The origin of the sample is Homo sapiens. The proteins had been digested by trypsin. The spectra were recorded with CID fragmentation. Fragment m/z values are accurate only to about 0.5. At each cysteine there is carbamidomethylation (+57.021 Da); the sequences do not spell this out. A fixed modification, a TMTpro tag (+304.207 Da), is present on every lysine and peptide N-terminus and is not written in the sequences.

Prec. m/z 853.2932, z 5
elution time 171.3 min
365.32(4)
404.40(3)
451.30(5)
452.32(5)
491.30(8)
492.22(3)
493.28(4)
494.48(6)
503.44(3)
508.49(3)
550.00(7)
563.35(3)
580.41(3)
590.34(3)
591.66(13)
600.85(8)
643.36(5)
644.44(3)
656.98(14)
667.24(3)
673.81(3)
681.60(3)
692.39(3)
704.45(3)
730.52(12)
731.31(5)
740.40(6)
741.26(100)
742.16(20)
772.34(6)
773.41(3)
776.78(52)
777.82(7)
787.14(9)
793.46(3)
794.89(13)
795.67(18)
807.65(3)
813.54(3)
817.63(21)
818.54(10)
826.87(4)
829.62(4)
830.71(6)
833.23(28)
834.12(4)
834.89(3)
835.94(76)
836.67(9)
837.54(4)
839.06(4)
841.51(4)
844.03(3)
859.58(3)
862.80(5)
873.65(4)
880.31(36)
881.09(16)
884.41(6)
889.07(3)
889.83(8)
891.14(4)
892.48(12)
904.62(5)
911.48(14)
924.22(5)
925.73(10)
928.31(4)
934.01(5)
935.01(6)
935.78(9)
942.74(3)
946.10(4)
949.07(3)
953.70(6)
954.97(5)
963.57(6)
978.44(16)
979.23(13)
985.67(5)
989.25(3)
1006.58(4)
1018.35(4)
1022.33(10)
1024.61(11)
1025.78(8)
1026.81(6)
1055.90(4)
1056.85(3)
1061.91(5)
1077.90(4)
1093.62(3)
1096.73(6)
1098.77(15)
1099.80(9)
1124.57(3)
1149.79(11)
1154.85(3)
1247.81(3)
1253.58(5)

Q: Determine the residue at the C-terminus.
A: K, that is, lysine.

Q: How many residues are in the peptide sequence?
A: It has 32 residues.

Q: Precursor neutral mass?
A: Take the m/z, subtract 1.00728, multiply what remains by 5, and you get 4261.430 Da.

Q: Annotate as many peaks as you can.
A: {"451.30": "y1 +K", "580.41": "y2 +E", "741.26": "y7++", "776.78": "y8++ +A", "833.23": "y9++ +L", "835.94": "y18+++", "892.48": "y20+++ +VA", "404.40": "b1 +V", "503.44": "b2 +V", "590.34": "b3 +S", "704.45": "b4 +N", "817.63": "b5 +L", "985.67": "b7 +PA", "1098.77": "b8 +I", "730.52": "b11++ +TME", "794.89": "b12++ +E", "880.31": "b14++ +VA", "978.44": "y22+++ or b16++", "818.54": "b5 13C", "1099.80": "b8 13C"}

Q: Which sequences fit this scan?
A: VVSNLPAITMEEVAPVSVSDAALLAPEEIKEK
Match probability: 0.99
Not ruled out: none

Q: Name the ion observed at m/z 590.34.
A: The signal at m/z 590.34 corresponds to b3, namely the first 3 residues (VVS), charge 1+.

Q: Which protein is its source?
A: U3 small nucleolar ribonucleoprotein protein MPP10 (MPHOSPH10, O00566), residues 526 to 557.

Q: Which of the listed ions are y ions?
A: y1, y2, y7, y8, y9, y18 and y20.

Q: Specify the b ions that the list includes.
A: b1, b2, b3, b4, b5, b7, b8, b11, b12 and b14.